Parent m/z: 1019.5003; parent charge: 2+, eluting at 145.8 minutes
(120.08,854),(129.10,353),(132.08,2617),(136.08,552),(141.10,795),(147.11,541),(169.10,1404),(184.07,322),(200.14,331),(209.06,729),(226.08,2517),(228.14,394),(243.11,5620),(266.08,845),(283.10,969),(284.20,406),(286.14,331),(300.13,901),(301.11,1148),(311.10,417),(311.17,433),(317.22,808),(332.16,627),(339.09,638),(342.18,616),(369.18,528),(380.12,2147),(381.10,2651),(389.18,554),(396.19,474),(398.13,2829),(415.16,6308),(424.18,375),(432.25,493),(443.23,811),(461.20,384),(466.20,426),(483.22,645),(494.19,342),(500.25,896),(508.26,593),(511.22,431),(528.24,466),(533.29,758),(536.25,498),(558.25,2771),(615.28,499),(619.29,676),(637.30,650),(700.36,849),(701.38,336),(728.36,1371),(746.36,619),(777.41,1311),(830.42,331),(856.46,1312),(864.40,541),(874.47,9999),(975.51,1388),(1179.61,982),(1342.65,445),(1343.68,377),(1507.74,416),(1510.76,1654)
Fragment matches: y1 +K = 147.11, y3 +GI = 317.22, y4 +D = 432.25, y5 +T = 533.29, y7 +PF = 777.41, y8 +P = 874.47, y9 +T = 975.51, y11 +GF = 1179.61, y14 +PAY = 1510.76, b2 +NQ = 243.11, b3 +G = 300.13, b4 +D = 415.16, b5 +I = 528.24, y1-H2O = 129.10, y8-H2O = 856.46, b2-NH3 = 226.08, b3-NH3 = 283.10, b4-NH3 = 398.13, b5-NH3 = 511.22, a5 = 500.25, internal-PA-CO = 141.10, internal-PA = 169.10, internal-GDI = 286.14, internal-QGD = 301.11, internal-PAY = 332.16, internal-PPF = 342.18, internal-PAYG = 389.18, internal-FTPP = 443.23, internal-PFTD = 461.20, internal-PAYGF = 536.25, internal-PPFTD = 558.25, internal-PPFTDG = 615.28, internal-PAYGFT = 637.30, imm. F = 120.08, imm. Y = 136.08
Potential peptides:
  NQGDIPAYGFTPPFTDGIK - firm, 99%
Mods: none
Share of listed intensity explained: 71%
Backbone bonds with an ion: 12 of 18

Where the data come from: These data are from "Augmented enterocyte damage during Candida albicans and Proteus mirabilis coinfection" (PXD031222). The study covers Candida albicans and Proteus mirabilis HI4320. Experimental condition: strain: HI4320; medium: KBM cell culture medium; treatment: none (unconditioned medium); time: 5 h. Proteins were proteolysed with trypsin. Spectrometer: Q Exactive HF.